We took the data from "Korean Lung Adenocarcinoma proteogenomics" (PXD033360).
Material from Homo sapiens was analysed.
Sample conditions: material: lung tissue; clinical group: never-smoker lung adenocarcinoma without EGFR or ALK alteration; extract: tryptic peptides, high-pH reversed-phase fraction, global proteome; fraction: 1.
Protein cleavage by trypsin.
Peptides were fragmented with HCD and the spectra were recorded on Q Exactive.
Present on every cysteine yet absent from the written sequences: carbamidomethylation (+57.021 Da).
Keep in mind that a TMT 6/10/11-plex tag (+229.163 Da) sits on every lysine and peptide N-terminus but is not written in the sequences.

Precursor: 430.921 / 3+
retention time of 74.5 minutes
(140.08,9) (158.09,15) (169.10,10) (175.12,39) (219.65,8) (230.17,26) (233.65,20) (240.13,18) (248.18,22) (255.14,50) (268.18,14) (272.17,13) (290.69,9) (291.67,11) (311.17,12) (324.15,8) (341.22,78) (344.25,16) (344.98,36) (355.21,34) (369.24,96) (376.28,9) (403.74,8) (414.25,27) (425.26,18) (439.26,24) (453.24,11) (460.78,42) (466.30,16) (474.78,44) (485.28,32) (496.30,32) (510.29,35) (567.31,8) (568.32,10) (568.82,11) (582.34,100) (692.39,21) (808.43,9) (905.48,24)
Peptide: RPPEPAAAPR
Posterior probability: 0.99
Share of listed intensity explained: 60%; Protein match: Fibulin-2 (FBLN2, P98095); Observed mass: 1289.741 Da; Order not shown by the fragments: none
Identified fragments:
m/z 175.12: y1 +R
m/z 272.17: y2 +P
m/z 414.25: y4 +AA
m/z 485.28: y5 +A
m/z 582.34: y6 +P
m/z 291.67: y6^2
m/z 808.43: y8 +PE
m/z 905.48: y9 +P
m/z 453.24: y9^2
m/z 290.69: b3^2 +RPP
m/z 355.21: b4^2 +E
m/z 403.74: b5^2 +P
m/z 439.26: b6^2 +A
m/z 474.78: b7^2 +A
m/z 510.29: b8^2 +A
m/z 158.09: y1-NH3
m/z 255.14: y2-NH3
m/z 466.30: b2-NH3
m/z 233.65: b2-NH3^2
m/z 692.39: b4-NH3
m/z 169.10: int. PA
m/z 240.13: int. PAA
m/z 311.17: int. PAAA
m/z 324.15: int. PPE
m/z 230.17: tag ion